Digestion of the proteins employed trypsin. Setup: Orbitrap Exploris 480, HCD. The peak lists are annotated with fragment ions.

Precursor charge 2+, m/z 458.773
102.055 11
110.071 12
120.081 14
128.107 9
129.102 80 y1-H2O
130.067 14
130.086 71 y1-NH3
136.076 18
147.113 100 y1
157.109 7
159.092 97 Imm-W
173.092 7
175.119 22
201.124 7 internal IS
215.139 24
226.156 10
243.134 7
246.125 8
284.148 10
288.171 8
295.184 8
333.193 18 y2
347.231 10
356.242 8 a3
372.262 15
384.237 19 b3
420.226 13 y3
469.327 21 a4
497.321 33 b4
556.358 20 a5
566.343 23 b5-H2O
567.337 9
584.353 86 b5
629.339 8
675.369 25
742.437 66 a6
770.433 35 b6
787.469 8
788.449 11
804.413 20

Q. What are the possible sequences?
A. {"RQVISWK": "almost certain"}

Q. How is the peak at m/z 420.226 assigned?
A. What appears at m/z 420.226 is y3, namely the last 3 residues (SWK), charge 1+.

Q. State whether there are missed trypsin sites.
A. It contains 1, located after R1.

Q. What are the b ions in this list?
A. b3, b4, b5 and b6.

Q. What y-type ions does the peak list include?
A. y1, y2 and y3.